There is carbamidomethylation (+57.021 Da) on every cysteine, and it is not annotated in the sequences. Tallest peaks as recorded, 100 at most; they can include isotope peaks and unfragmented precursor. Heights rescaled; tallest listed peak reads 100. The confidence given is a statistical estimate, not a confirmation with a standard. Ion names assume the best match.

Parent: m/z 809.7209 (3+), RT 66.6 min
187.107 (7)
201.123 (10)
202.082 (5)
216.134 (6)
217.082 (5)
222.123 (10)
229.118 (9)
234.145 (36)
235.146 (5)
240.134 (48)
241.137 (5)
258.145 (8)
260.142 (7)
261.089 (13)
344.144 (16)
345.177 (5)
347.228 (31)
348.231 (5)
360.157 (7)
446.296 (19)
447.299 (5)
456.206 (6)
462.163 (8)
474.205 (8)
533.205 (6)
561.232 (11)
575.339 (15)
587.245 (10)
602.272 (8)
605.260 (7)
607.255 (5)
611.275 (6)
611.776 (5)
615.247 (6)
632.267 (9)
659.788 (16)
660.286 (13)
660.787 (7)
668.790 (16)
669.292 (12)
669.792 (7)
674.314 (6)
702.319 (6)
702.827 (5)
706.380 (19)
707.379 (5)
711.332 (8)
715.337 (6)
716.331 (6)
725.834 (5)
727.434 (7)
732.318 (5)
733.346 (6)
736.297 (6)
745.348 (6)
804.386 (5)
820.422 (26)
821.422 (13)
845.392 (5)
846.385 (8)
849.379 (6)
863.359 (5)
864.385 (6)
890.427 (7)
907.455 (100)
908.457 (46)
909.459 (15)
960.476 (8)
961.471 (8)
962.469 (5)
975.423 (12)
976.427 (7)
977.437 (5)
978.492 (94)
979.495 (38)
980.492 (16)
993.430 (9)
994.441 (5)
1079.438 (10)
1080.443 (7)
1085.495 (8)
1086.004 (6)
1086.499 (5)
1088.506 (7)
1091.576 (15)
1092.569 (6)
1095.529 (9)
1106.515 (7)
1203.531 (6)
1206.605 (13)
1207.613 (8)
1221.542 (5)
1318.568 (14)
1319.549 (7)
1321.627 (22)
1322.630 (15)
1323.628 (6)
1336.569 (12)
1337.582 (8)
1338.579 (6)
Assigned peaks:
internal IS	201.12
internal SN	202.08
y2-H2O	216.13
internal SE	217.08
internal ID	229.12
y2	234.15
y2 isotope	235.15
b2-H2O	240.13
b2-H2O isotope	241.14
b2	258.15
internal MK	260.14
internal EM	261.09
internal IDD	344.14
b3	345.18
y3	347.23
y3 isotope	348.23
internal MEV	360.16
y4	446.30
y4 isotope	447.30
b4-H2O	456.21
internal SNME	462.16
y5	575.34
b5-H2O	587.25
b10-H2O++	602.27
b5	605.26
b10++	611.28
b10++ isotope	611.78
b11-H2O++	659.79
b11-H2O++ isotope	660.29
b11-H2O++ 2nd isotope	660.79
b11++	668.79
b11++ isotope	669.29
b11++ 2nd isotope	669.79
y6	706.38
y6 isotope	707.38
b6-H2O	715.34
b6-NH3	716.33
b6	733.35
y7	820.42
y7 isotope	821.42
b7-H2O	846.39
b7	864.39
y8-NH3	890.43
y8	907.46
y8 isotope	908.46
y8 2nd isotope	909.46
y9-H2O	960.48
y9-NH3	961.47
y9-NH3 isotope	962.47
b8-H2O	975.42
b8-H2O isotope	976.43
b8-H2O 2nd isotope	977.44
y9	978.49
y9 isotope	979.50
y9 2nd isotope	980.49
b8	993.43
b8 isotope	994.44
y19++	1085.50
y19++ isotope	1086.00
y19++ 2nd isotope	1086.50
b9-H2O	1088.51
y10	1091.58
b9	1106.52
b10-H2O	1203.53
y11	1206.61
y11 isotope	1207.61
b10	1221.54
b11-H2O	1318.57
b11-NH3	1319.55
y12	1321.63
y12 isotope	1322.63
y12 2nd isotope	1323.63
b11	1336.57
b11 isotope	1337.58
b11 2nd isotope	1338.58
ID: EKSEMKMEIDDLASNMEVISK
Chance of being right: 99%
Could also be: n/a
Calculated mass: 2426.1379 Da
Precursor mass error: +1.2 ppm
Explained intensity: 86%
Backbone bonds with an ion: 17 of 20
Source protein: Myosin-1 (Myh1, Q5SX40)
Residues: 1227-1247
Residues the ladder does not order: E1-K2, E4-M5, S20-K21

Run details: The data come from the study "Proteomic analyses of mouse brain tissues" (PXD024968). The sample derives from Mus musculus. For digestion, trypsin was used. Mass spectrometer Q Exactive HF, fragmentation HCD.